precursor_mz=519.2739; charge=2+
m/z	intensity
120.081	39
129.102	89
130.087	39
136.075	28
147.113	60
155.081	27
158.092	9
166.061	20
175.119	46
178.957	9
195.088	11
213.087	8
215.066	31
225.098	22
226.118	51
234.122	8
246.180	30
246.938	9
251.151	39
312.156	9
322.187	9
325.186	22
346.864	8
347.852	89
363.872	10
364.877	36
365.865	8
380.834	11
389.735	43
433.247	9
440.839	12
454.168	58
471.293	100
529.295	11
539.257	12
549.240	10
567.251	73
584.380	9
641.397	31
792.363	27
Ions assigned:
y1+: 147.11
y2+: 246.18
y4+: 471.29
y5+: 584.38
y6+: 641.40
y7++: 389.74
y8++: 433.25
b4+: 454.17
b5+: 567.25
b7+: 792.36
y1-H2O+: 129.10
y1-NH3+: 130.09
b5-H2O+: 549.24
a5+: 539.26
internal HG: 195.09
internal SH: 225.10
internal PQ: 226.12
internal PQV: 325.19
Candidate: (+57.02)-DSHGIPQVK, 80%; D(+57.02)SHGIPQVK, 10%
The fragments leave the site open.
Precursor neutral mass: 1036.533 Da

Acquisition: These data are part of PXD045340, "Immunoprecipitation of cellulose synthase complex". The sample was sourced from Arabidopsis thaliana. Conditions of this sample: material: seedlings; genotype: expressing LTi6b-GFP; treatment: control bait LTi6b-GFP; time: 10 days old; extract: GFP-Trap immunoprecipitation, on-bead trypsin digest. Protease: trypsin. Acquisition: HCD on Q Exactive.